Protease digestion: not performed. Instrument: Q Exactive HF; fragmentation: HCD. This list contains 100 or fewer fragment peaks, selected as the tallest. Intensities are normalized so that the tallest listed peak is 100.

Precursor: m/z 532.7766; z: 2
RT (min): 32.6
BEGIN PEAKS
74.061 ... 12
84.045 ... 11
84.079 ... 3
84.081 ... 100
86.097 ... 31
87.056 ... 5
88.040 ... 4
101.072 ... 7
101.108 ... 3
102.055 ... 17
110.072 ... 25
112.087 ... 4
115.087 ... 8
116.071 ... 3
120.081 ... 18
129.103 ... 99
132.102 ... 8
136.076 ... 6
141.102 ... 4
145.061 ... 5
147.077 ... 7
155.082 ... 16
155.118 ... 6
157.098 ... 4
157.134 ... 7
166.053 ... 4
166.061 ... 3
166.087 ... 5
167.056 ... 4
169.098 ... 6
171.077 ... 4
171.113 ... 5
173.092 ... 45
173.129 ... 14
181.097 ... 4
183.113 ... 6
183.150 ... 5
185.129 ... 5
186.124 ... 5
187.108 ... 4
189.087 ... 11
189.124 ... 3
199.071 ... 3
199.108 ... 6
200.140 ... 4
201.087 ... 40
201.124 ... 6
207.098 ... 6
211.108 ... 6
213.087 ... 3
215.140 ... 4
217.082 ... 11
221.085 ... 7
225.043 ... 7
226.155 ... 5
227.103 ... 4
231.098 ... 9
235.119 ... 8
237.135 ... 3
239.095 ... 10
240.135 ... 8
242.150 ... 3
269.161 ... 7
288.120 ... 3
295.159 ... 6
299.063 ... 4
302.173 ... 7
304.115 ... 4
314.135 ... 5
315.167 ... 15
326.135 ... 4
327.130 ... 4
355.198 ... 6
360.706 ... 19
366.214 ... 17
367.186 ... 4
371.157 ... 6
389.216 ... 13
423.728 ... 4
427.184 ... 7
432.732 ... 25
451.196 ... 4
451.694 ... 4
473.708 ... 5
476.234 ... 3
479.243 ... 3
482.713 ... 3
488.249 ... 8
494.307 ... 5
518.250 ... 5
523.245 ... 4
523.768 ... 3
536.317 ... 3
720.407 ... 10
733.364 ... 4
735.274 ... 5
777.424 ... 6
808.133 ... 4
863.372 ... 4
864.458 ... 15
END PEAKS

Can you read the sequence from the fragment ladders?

Given a precursor m/z of 532.7766 and a charge of 2+, the neutral mass equals 1063.539 Da.

For the y series, read from the C-terminus and start from water plus a proton (19.018):
y1 132.102: +113.084 = L/I
y2 269.161: +137.059 = H
y3 366.214: +97.053 = P
y4 494.307: +128.093 = K
y6 720.407: +226.100 = a gap (could be E + P, in either order)
y7 777.424: +57.017 = G
y8 864.458: +87.034 = S
MH+ minus the last y ion: 200.09 = a gap (could be A + E, in either order)

b-ion ladder, read starting at the N-terminus, from a single proton (1.007):
b2 201.087: +200.080 = a gap (could be A + E, or C + P, in either order)
b3 288.120: +87.033 = S

Combined: <200.080>SG<226.100>KPHL. These steps give only the mass of each gap. Any L could be I.

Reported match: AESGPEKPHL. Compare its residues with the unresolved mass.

AE accounts for the 200.080 gap (calc. 200.080).
PE accounts for the 226.100 gap (calc. 226.095).
The whole peptide comes to 1063.530 Da, against 1063.539 measured.

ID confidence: 99%
Ions assigned: E-H2O immonium (84.05), K-NH3 immonium (84.08), L/I immonium (86.10), K immonium (101.11), E immonium (102.06), H immonium (110.07), y1 (132.10), a2 (173.09), b2 (201.09), y2 (269.16), b3 (288.12), b4-H2O (327.13), int. PEK (355.20), y6^2+ (360.71), y3 (366.21), int. ESGP (371.16), y7^2+ (389.22), y8-H2O^2+ (423.73), y8^2+ (432.73), y9-H2O^2+ (488.25), y4 (494.31), parent-H2O^2+ (523.77), y6 (720.41), y7 (777.42), y8 (864.46)